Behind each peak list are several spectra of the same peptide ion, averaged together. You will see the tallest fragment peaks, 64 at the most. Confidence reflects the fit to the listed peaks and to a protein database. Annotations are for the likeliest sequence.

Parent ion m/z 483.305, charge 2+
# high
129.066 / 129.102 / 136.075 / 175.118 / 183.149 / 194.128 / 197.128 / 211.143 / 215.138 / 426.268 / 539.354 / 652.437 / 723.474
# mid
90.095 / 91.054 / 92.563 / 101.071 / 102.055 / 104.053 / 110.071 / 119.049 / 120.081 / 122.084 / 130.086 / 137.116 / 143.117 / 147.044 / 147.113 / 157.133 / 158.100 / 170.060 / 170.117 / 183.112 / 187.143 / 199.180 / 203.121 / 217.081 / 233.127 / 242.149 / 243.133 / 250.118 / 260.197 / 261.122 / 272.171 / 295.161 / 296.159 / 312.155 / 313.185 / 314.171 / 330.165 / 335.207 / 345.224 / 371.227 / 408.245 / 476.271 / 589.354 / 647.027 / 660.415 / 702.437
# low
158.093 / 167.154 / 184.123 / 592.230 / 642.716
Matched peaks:
313.185: y2 +QR(+10.01)
426.268: y3 +L
539.354: y4 +I
652.437: y5 +L
723.474: y6 +A
243.133: b2 +EI
314.171: b3 +A
296.159: b3-H2O
102.055: a1
215.138: a2
101.071: immonium Q
Peptide: EIALILQR(+10.01)
How sure: confident, 99%
PTMs: a heavy SILAC label on R8 | Molecular formula: C37[13C]6H78N8[15N]4O12 | Theoretical neutral mass: 964.5945 Da | Protein match: 30S ribosome-binding factor (rbfA, P0A7G2) | Residues: 18-25 | Species: Escherichia coli

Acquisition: Organism: Escherichia coli. Fragmented by HCD.